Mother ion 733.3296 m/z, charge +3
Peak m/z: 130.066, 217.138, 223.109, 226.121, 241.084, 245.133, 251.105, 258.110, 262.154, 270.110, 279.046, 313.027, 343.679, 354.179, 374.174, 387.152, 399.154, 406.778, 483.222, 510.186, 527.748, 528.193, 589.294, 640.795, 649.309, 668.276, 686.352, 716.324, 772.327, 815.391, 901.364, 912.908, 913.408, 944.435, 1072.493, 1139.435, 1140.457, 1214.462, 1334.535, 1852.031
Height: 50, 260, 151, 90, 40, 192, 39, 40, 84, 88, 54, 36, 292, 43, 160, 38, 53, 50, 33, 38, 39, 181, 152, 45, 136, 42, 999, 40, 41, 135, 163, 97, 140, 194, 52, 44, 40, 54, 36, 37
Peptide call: MLEPGDEEPQQEEPPTESR (near certain, 99%)
Formula: C90H140N24O38S | Share of listed intensity explained: 83% | Bond coverage: 10 of 18
Ion assignments: 686.352 -> y6, 343.679 -> y6++, 217.138 -> a2, 944.435 -> y8, 245.133 -> b2, 528.193 -> internal PGDEE, 901.364 -> b8, 374.174 -> b3, 589.294 -> y5, 913.408 -> y16++ 13C, 649.309 -> y11++, 815.391 -> y7, 912.908 -> y16++, 226.121 -> internal PQ, 270.110 -> internal PGD, 262.154 -> y2, 399.154 -> internal EPGD, 1072.493 -> y9, 640.795 -> y11-NH3++, 354.179 -> internal PQQ, 772.327 -> b7, 258.110 -> internal QE, 527.748 -> y9-H2O++, 387.152 -> internal QEE, 483.222 -> internal EPQQ

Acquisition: Organism: Homo sapiens. Fragmentation technique: HCD.